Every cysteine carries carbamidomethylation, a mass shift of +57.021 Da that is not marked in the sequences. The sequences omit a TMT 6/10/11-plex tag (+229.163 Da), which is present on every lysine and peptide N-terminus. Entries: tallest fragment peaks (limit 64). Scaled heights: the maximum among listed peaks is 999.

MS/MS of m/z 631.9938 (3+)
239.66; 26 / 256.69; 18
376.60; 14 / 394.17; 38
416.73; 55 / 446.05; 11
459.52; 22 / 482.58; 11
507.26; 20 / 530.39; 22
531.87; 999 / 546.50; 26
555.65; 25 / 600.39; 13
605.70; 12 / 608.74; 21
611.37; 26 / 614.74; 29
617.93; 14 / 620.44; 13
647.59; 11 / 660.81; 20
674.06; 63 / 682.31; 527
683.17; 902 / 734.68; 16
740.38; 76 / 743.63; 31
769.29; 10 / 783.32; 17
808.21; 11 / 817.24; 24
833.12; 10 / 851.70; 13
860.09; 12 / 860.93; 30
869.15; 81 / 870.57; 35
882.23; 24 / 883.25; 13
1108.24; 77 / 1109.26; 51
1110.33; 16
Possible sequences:
1. ADDVRPEVTWSFSR (prob. 0.99)
Monoisotopic mass: 1892.9584 Da; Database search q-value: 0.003; Taxon: Homo sapiens; Measured neutral mass: 1892.960 Da; Order taken from the database: D2-E7, V8-S11, F12-R14
Peak labels: 882.23 -> y7, 531.87 -> y13³⁺, 743.63 -> b11²⁺, 682.31 -> y5 or y11²⁺

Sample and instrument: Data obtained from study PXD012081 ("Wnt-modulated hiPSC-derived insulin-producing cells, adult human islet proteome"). The sample was sourced from Homo sapiens. enzyme=trypsin. Fragment spectra were generated by CID and measured on Orbitrap Fusion. Fragment m/z values are accurate only to about 0.5.